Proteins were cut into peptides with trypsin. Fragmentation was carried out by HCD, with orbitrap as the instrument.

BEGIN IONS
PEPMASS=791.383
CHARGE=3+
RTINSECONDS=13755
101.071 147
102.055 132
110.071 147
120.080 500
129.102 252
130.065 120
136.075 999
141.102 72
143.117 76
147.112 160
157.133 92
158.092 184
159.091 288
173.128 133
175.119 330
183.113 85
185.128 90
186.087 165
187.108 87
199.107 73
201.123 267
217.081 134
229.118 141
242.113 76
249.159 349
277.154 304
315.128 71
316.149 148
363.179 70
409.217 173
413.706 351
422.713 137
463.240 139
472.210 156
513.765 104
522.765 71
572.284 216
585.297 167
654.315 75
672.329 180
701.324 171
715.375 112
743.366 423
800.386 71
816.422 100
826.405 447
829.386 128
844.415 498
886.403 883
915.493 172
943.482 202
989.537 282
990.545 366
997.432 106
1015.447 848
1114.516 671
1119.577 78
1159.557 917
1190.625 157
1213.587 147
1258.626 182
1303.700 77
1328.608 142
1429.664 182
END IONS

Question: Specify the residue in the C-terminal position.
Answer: Arginine, R.

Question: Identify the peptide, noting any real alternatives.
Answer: RAEDLSATVTDVVEGQEYSFR [0.99]

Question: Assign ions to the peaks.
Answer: 136.075 imm(Y) | 1159.557 b11 | 886.403 y7 | 1015.447 y8 | 1114.516 y9 | 120.080 imm(F) | 844.415 b8 | 826.405 b8-H2O | 743.366 b7 | 413.706 b8-H2O²⁺ | 175.119 y1 | 201.123 LS internal | 572.284 y4 | 943.482 b9 | 158.092 y1-NH3 | 1429.664 y12 | 1258.626 b12 | 672.329 b6 | 409.217 y3 | 915.493 a9 | 701.324 y5 | 585.297 b5 | 186.087 GQ internal | 472.210 b4 | 316.149 DLS internal | 101.071 imm(Q) | 1213.587 y10 | 1328.608 y11 | 229.118 DL internal | 463.240 b9-H2O²⁺ | 422.713 b8²⁺ | 217.081 TD internal | 173.128 LS-CO internal | 102.055 imm(E) | 829.386 y6 | 715.375 a7 | 997.432 y8-H2O | 513.765 b10-H2O²⁺ | 816.422 a8 | 183.113 LS-H2O internal | 654.315 b6-H2O | 315.128 EGQ internal | 522.765 b10²⁺ | 363.179 b7-H2O²⁺

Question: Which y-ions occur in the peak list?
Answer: y1, y3, y4, y5, y6, y7, y8, y9, y10, y11 and y12.

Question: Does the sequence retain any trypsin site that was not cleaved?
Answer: The enzyme failed to cut after R1, giving a count of 1.

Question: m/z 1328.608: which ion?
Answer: The m/z 1328.608 peak is y11, meaning the last 11 residues (DVVEGQEYSFR), charge 1+.